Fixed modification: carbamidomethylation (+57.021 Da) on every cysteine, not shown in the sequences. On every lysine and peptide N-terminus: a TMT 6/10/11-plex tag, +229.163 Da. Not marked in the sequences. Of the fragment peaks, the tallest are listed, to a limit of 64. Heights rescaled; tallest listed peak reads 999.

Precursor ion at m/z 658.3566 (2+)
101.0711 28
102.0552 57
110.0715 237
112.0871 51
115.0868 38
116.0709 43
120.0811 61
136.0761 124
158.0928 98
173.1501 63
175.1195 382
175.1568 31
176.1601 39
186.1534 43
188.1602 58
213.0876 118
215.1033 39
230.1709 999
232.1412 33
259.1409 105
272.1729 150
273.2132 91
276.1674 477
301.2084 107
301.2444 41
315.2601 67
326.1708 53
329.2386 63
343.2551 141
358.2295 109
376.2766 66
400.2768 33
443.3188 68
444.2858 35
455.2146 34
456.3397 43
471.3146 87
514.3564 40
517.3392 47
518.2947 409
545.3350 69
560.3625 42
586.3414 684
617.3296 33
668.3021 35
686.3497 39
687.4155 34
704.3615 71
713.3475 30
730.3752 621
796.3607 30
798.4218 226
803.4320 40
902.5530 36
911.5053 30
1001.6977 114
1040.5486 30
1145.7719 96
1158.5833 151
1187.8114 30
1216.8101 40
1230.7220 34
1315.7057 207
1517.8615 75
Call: AGLDPDLETR [very strong, 99%]
Precursor mass error: +0.3 ppm | Matched intensity: 67% | Bonds covered: 8 of 9 | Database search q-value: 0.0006 | Protein match: Alanine--tRNA ligase, mitochondrial (AARS2, Q5JTZ9) | Taxon: Homo sapiens | Residues whose order the peaks leave open: P5-D6
Fragment ions:
| m/z | ion |
|---|---|
| 175.1195 | y1 |
| 276.1674 | y2 |
| 518.2947 | y4 |
| 730.3752 | y6 |
| 301.2084 | b1 |
| 358.2295 | b2 |
| 471.3146 | b3 |
| 586.3414 | b4 |
| 798.4218 | b6 |
| 911.5053 | b7 |
| 1040.5486 | b8 |
| 158.0928 | y1-NH3 |
| 259.1409 | y2-NH3 |
| 713.3475 | y6-NH3 |
| 273.2132 | a1 |
| 443.3188 | a3 |
| 1315.7057 | p |
| 213.0876 | int DP |
| 326.1708 | int LDP |
| 455.2146 | int PDLE |
| 102.0552 | imm(E) |
| 112.0871 | imm(R-NH3) |
| 230.1709 | cleaved tag |

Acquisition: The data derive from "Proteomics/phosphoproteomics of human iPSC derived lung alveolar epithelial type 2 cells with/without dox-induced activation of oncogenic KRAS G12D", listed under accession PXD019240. This sample is of Homo sapiens origin. Sample conditions: strain: iPSC line with NKX2-1 GFP and SFTPC tdTomato reporters; material: iPSC-derived alveolar epithelial type 2 cells; genotype: doxycycline-inducible KRAS G12D in AAVS1; extract: whole proteome; tmt mix: doxycycline vs vehicle. Proteolysis: trypsin. Spectra from Q Exactive HF-X. The peak lists were processed by MaxQuant, which moves fragments of known charge to their 1+ m/z.